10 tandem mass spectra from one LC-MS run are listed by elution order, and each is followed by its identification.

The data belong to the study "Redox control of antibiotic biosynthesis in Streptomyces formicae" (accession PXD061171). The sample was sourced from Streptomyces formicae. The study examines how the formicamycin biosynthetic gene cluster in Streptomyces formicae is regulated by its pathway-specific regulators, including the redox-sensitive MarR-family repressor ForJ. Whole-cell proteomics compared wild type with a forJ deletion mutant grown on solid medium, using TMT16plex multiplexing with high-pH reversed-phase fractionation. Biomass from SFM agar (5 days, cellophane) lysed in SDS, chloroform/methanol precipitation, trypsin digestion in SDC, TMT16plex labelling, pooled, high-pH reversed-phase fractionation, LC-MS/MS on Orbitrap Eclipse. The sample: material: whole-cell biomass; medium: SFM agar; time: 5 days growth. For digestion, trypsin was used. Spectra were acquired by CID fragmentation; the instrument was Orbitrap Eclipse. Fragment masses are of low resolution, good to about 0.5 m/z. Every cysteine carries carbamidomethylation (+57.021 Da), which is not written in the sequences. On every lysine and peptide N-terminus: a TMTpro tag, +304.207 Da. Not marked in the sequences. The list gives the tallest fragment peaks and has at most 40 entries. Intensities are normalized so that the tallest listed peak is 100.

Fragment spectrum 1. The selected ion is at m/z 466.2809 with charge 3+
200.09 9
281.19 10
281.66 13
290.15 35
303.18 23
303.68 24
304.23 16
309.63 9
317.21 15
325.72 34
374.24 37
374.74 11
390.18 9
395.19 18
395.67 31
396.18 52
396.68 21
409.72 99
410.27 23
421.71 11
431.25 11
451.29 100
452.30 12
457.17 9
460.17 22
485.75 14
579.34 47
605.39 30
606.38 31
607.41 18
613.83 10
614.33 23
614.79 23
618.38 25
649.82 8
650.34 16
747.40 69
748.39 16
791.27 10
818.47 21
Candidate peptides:
1. ELAEAQK [98%]
Modifications: only the fixed ones | Precursor error: -0.7 ppm | Intensity explained: 51% | Bond coverage: 4 of 6
Ions assigned:
200.09 9 ?
281.19 10 ?
281.66 13 ?
290.15 35 y(2)^2
303.18 23 ?
303.68 24 ?
304.23 16 ?
309.63 9 ?
317.21 15 ?
325.72 34 y(3)^2
374.24 37 b(4)^2
374.74 11 ?
390.18 9 y(4)^2
395.19 18 ?
395.67 31 ?
396.18 52 ?
396.68 21 ?
409.72 99 b(5)^2
410.27 23 ?
421.71 11 ?
431.25 11 ?
451.29 100 y(1)
452.30 12 y(1) M+1
457.17 9 ?
460.17 22 ?
485.75 14 ?
579.34 47 y(2)
605.39 30 ?
606.38 31 ?
607.41 18 ?
613.83 10 ?
614.33 23 ?
614.79 23 ?
618.38 25 b(3)
649.82 8 ?
650.34 16 y(3)
747.40 69 b(4)
748.39 16 b(4) M+1
791.27 10 ?
818.47 21 b(5)

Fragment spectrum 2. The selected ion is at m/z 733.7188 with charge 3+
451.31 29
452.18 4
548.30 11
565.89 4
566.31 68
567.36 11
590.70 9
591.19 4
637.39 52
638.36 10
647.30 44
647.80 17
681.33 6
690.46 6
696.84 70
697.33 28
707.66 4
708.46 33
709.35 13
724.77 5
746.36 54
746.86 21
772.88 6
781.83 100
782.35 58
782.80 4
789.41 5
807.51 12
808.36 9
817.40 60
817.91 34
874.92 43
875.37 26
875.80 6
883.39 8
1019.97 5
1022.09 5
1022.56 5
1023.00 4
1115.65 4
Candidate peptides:
1. HDEDDTYLVVAADK [99%]
Modifications: only the fixed ones | Precursor error: -0.3 ppm | Intensity explained: 71% | Bond coverage: 7 of 13
Ions assigned:
451.31 29 y(1)
452.18 4 y(1) M+1
548.30 11 y(2)-H2O
565.89 4 ?
566.31 68 y(2)
567.36 11 y(2) M+1
590.70 9 b(7)^2
591.19 4 ?
637.39 52 y(3)
638.36 10 y(3) M+1
647.30 44 b(8)^2
647.80 17 ?
681.33 6 ?
690.46 6 y(4)-H2O
696.84 70 b(9)^2
697.33 28 ?
707.66 4 ?
708.46 33 y(4)
709.35 13 y(4) M+1
724.77 5 ?
746.36 54 b(10)^2
746.86 21 ?
772.88 6 b(11)-H2O^2
781.83 100 b(11)^2
782.35 58 ?
782.80 4 ?
789.41 5 y(5)-H2O
807.51 12 y(5)
808.36 9 ?
817.40 60 b(12)^2
817.91 34 ?
874.92 43 b(13)^2
875.37 26 ?
875.80 6 ?
883.39 8 ?
1019.97 5 ?
1022.09 5 ?
1022.56 5 ?
1023.00 4 ?
1115.65 4 ?

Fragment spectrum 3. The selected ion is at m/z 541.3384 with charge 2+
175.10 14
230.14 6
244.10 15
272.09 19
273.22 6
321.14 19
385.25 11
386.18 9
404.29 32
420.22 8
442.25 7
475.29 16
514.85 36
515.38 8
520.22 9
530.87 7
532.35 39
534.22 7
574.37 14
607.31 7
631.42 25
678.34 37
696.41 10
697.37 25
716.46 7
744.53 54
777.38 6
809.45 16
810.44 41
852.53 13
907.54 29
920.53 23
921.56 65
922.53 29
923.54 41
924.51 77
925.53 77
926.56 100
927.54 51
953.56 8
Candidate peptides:
1. VAVGLYR [99%]
Modifications: only the fixed ones | Precursor error: +0.6 ppm | Intensity explained: 29% | Bond coverage: 6 of 6
Ions assigned:
175.10 14 y(1)
230.14 6 ?
244.10 15 ?
272.09 19 ?
273.22 6 ?
321.14 19 y(2)-NH3
385.25 11 ?
386.18 9 ?
404.29 32 b(1)
420.22 8 ?
442.25 7 ?
475.29 16 b(2)
514.85 36 ?
515.38 8 ?
520.22 9 ?
530.87 7 ?
532.35 39 precursor-H2O^2
534.22 7 ?
574.37 14 b(3)
607.31 7 y(5)
631.42 25 b(4)
678.34 37 y(6)
696.41 10 ?
697.37 25 ?
716.46 7 a(5)
744.53 54 b(5)
777.38 6 ?
809.45 16 ?
810.44 41 ?
852.53 13 ?
907.54 29 b(6)
920.53 23 ?
921.56 65 ?
922.53 29 ?
923.54 41 ?
924.51 77 ?
925.53 77 ?
926.56 100 ?
927.54 51 ?
953.56 8 ?

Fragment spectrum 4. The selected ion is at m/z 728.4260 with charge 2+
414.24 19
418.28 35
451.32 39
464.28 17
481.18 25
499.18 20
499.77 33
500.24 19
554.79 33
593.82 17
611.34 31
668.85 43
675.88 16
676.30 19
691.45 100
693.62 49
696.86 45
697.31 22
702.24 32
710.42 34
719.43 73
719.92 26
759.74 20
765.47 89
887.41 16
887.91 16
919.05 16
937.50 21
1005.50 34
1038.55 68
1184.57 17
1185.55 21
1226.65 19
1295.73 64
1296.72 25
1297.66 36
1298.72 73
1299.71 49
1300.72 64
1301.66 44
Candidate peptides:
1. LTGDWQK [98%]
Modifications: only the fixed ones | Precursor error: -0.3 ppm | Intensity explained: 32% | Bond coverage: 4 of 6
Ions assigned:
414.24 19 ?
418.28 35 b(1)
451.32 39 y(1)
464.28 17 ?
481.18 25 ?
499.18 20 ?
499.77 33 ?
500.24 19 ?
554.79 33 ?
593.82 17 ?
611.34 31 ?
668.85 43 ?
675.88 16 ?
676.30 19 ?
691.45 100 b(4)
693.62 49 ?
696.86 45 ?
697.31 22 ?
702.24 32 ?
710.42 34 ?
719.43 73 precursor-H2O^2
719.92 26 ?
759.74 20 ?
765.47 89 y(3)
887.41 16 ?
887.91 16 ?
919.05 16 ?
937.50 21 y(5)
1005.50 34 b(6)
1038.55 68 y(6)
1184.57 17 ?
1185.55 21 ?
1226.65 19 ?
1295.73 64 ?
1296.72 25 ?
1297.66 36 ?
1298.72 73 ?
1299.71 49 ?
1300.72 64 ?
1301.66 44 ?

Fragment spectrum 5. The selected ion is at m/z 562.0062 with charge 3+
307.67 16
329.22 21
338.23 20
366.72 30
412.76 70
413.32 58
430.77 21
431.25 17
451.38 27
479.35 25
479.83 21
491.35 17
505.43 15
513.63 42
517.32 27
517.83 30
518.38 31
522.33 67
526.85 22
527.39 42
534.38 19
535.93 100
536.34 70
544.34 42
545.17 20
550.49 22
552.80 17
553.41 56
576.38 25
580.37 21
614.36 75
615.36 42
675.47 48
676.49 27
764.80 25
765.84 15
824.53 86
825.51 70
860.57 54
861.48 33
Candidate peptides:
1. IGTVGQPLPGSVVR [90%]
Modifications: only the fixed ones | Precursor error: -2.1 ppm | Intensity explained: 42% | Bond coverage: 6 of 13
Ions assigned:
307.67 16 y(6)^2
329.22 21 ?
338.23 20 ?
366.72 30 ?
412.76 70 y(8)^2
413.32 58 ?
430.77 21 ?
431.25 17 ?
451.38 27 ?
479.35 25 b(7)^2
479.83 21 ?
491.35 17 ?
505.43 15 y(10)^2
513.63 42 ?
517.32 27 y(5)
517.83 30 ?
518.38 31 ?
522.33 67 ?
526.85 22 b(8)-H2O^2
527.39 42 ?
534.38 19 ?
535.93 100 b(8)^2
536.34 70 ?
544.34 42 ?
545.17 20 ?
550.49 22 ?
552.80 17 ?
553.41 56 ?
576.38 25 b(3)
580.37 21 ?
614.36 75 y(6)
615.36 42 ?
675.47 48 b(4)
676.49 27 b(4) M+1
764.80 25 ?
765.84 15 ?
824.53 86 y(8)
825.51 70 ?
860.57 54 b(6)
861.48 33 b(6) M+1

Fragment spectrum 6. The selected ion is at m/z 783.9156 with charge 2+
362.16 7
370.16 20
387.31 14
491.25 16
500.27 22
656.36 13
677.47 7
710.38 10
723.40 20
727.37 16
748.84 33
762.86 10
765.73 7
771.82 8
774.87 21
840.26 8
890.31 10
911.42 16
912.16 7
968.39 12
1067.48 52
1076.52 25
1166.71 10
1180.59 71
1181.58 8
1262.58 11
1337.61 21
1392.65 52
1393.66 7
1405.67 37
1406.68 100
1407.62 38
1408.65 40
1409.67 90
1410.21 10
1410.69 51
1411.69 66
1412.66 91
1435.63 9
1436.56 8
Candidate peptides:
1. GEWYAGVLPDR [99%]
Modifications: only the fixed ones | Precursor error: +0.2 ppm | Intensity explained: 38% | Bond coverage: 9 of 10
Ions assigned:
362.16 7 b(1)
370.16 20 y(3)-NH3
387.31 14 y(3)
491.25 16 b(2)
500.27 22 y(4)
656.36 13 y(6)
677.47 7 b(3)
710.38 10 y(7)-NH3
723.40 20 ?
727.37 16 y(7)
748.84 33 ?
762.86 10 ?
765.73 7 ?
771.82 8 ?
774.87 21 precursor-H2O^2
840.26 8 b(4)
890.31 10 y(8)
911.42 16 b(5)
912.16 7 ?
968.39 12 b(6)
1067.48 52 b(7)
1076.52 25 y(9)
1166.71 10 ?
1180.59 71 b(8)
1181.58 8 b(8) M+1
1262.58 11 ?
1337.61 21 ?
1392.65 52 b(10)
1393.66 7 b(10) M+1
1405.67 37 ?
1406.68 100 ?
1407.62 38 ?
1408.65 40 ?
1409.67 90 ?
1410.21 10 ?
1410.69 51 ?
1411.69 66 ?
1412.66 91 ?
1435.63 9 ?
1436.56 8 ?

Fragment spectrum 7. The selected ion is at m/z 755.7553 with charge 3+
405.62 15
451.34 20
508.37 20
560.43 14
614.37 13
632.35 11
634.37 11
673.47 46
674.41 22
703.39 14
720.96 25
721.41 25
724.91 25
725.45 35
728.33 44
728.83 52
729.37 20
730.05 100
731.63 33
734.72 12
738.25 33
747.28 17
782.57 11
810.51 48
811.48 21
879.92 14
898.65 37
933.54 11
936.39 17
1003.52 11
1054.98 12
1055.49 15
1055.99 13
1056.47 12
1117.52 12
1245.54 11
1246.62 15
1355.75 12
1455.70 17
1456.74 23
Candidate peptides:
1. IAALHPLQDDDTVQGVLR [90%]
Modifications: only the fixed ones | Precursor error: -0.4 ppm | Intensity explained: 35% | Bond coverage: 7 of 17
Ions assigned:
405.62 15 b(5)^2
451.34 20 ?
508.37 20 ?
560.43 14 b(3)
614.37 13 y(11)-H2O^2
632.35 11 b(9)^2
634.37 11 ?
673.47 46 b(4)
674.41 22 b(4) M+1
703.39 14 ?
720.96 25 ?
721.41 25 ?
724.91 25 ?
725.45 35 ?
728.33 44 ?
728.83 52 y(13)^2
729.37 20 ?
730.05 100 ?
731.63 33 ?
734.72 12 ?
738.25 33 ?
747.28 17 b(11)^2
782.57 11 a(5)
810.51 48 b(5)
811.48 21 b(5) M+1
879.92 14 y(16)-H2O^2
898.65 37 ?
933.54 11 ?
936.39 17 ?
1003.52 11 ?
1054.98 12 ?
1055.49 15 ?
1055.99 13 ?
1056.47 12 ?
1117.52 12 y(10)
1245.54 11 y(11)
1246.62 15 ?
1355.75 12 ?
1455.70 17 y(13)
1456.74 23 ?

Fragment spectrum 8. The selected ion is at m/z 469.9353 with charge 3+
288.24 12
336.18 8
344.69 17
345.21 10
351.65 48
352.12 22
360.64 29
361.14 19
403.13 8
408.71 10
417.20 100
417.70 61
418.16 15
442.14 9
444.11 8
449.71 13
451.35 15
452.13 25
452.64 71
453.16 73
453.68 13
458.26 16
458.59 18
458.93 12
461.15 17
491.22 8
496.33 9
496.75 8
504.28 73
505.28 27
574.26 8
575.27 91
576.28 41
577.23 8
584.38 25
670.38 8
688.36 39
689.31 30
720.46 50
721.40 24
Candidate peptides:
1. WTQLASEIR [99%]
Modifications: only the fixed ones | Precursor error: -0.1 ppm | Intensity explained: 58% | Bond coverage: 5 of 8
Ions assigned:
288.24 12 y(2) or y(5)^2
336.18 8 ?
344.69 17 y(6)^2
345.21 10 ?
351.65 48 ?
352.12 22 ?
360.64 29 ?
361.14 19 ?
403.13 8 ?
408.71 10 ?
417.20 100 y(3)
417.70 61 b(4)^2
418.16 15 ?
442.14 9 ?
444.11 8 ?
449.71 13 ?
451.35 15 ?
452.13 25 ?
452.64 71 ?
453.16 73 b(5)^2
453.68 13 ?
458.26 16 ?
458.59 18 ?
458.93 12 ?
461.15 17 ?
491.22 8 b(1)
496.33 9 b(6)^2
496.75 8 ?
504.28 73 y(4)
505.28 27 y(4) M+1
574.26 8 b(2)-H2O
575.27 91 y(5)
576.28 41 y(5) M+1
577.23 8 ?
584.38 25 ?
670.38 8 y(6)-H2O
688.36 39 y(6)
689.31 30 ?
720.46 50 b(3)
721.40 24 b(3) M+1

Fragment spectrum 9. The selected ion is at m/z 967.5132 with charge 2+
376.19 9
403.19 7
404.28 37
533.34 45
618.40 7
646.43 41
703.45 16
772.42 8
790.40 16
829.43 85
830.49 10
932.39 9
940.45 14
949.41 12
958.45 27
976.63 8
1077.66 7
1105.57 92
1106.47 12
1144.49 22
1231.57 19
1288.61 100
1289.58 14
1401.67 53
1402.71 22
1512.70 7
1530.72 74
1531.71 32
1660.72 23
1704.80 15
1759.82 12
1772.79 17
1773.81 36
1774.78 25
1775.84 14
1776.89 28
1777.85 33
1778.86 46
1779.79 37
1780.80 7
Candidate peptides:
1. VEIGSWEPTVEEVR [99%]
Modifications: only the fixed ones | Precursor error: +0.1 ppm | Intensity explained: 67% | Bond coverage: 10 of 13
Ions assigned:
376.19 9 a(1)
403.19 7 y(3)
404.28 37 b(1)
533.34 45 b(2)
618.40 7 a(3)
646.43 41 b(3)
703.45 16 b(4)
772.42 8 b(5)-H2O
790.40 16 b(5)
829.43 85 y(7)
830.49 10 y(7) M+1
932.39 9 ?
940.45 14 y(8)-H2O
949.41 12 ?
958.45 27 ?
976.63 8 b(6)
1077.66 7 a(7)
1105.57 92 b(7)
1106.47 12 b(7) M+1
1144.49 22 y(9)
1231.57 19 y(10)
1288.61 100 y(11)
1289.58 14 y(11) M+1
1401.67 53 y(12)
1402.71 22 ?
1512.70 7 y(13)-H2O
1530.72 74 y(13)
1531.71 32 ?
1660.72 23 b(12)
1704.80 15 ?
1759.82 12 b(13)
1772.79 17 ?
1773.81 36 ?
1774.78 25 ?
1775.84 14 ?
1776.89 28 ?
1777.85 33 ?
1778.86 46 ?
1779.79 37 ?
1780.80 7 ?

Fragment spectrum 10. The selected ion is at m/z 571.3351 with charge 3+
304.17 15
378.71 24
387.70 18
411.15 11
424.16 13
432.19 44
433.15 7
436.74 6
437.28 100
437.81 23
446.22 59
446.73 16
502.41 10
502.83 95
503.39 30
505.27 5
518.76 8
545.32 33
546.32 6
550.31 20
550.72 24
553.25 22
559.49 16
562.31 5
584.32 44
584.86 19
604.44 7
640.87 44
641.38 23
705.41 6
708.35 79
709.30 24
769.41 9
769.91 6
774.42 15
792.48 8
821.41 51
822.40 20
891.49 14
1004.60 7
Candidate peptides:
1. SIVTSVLYLQER [99%]
Modifications: only the fixed ones | Precursor error: -0.4 ppm | Intensity explained: 70% | Bond coverage: 9 of 11
Ions assigned:
304.17 15 y(2)
378.71 24 ?
387.70 18 ?
411.15 11 y(6)^2
424.16 13 ?
432.19 44 y(3)
433.15 7 y(3) M+1
436.74 6 ?
437.28 100 b(6)-H2O^2
437.81 23 ?
446.22 59 b(6)^2
446.73 16 ?
502.41 10 ?
502.83 95 b(7)^2
503.39 30 ?
505.27 5 b(2)
518.76 8 ?
545.32 33 y(4)
546.32 6 y(4) M+1
550.31 20 ?
550.72 24 ?
553.25 22 ?
559.49 16 ?
562.31 5 ?
584.32 44 b(8)^2
584.86 19 ?
604.44 7 ?
640.87 44 b(9)^2
641.38 23 ?
705.41 6 b(4)
708.35 79 y(5)
709.30 24 y(5) M+1
769.41 9 b(11)^2
769.91 6 ?
774.42 15 b(5)-H2O
792.48 8 b(5)
821.41 51 y(6)
822.40 20 y(6) M+1
891.49 14 b(6)
1004.60 7 b(7)